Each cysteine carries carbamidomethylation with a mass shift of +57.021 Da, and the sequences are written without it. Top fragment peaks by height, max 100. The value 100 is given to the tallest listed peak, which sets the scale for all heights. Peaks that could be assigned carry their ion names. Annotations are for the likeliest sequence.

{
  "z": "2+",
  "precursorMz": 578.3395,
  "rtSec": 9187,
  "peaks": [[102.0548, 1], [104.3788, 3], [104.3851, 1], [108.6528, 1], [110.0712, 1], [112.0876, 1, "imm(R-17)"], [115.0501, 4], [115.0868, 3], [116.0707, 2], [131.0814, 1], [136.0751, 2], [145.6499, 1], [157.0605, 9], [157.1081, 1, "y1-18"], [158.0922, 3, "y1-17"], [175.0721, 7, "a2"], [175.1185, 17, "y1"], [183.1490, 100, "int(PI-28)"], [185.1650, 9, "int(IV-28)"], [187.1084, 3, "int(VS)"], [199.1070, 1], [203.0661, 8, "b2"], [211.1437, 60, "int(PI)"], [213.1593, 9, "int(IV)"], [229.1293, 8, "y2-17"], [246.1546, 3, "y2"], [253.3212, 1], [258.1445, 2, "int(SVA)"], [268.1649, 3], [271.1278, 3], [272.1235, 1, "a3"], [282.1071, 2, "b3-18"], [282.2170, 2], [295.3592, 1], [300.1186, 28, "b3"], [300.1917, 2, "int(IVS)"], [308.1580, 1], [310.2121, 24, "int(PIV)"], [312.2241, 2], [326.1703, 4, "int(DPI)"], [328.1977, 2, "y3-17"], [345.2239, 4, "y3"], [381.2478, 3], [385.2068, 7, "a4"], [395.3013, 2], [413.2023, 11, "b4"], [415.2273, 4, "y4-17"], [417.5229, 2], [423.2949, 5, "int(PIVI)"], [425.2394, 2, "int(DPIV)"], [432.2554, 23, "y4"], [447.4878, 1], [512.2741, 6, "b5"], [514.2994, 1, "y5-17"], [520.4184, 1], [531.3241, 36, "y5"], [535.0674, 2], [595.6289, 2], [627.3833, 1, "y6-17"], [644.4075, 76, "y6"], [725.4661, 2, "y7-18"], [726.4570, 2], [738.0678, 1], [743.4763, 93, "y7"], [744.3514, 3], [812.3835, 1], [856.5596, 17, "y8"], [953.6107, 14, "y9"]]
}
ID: SDPIVIVSVAR [0.99]
PTMs: none | Molecular formula: C51H90N14O16 | Intensity explained: 90%

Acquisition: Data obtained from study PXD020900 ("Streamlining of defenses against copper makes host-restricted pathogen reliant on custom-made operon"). Organism(s): Bordetella bronchiseptica. The study examines how Bordetella species cope with copper excess. Bacteria grown in Stainer-Scholte medium with or without 2 mM CuSO4 were analysed by shotgun proteomics of soluble and insoluble fractions to find copper-induced proteins. Sample details: material: cells; medium: Stainer-Scholte medium. Enzyme: trypsin. Instrument for these spectra: Q Exactive.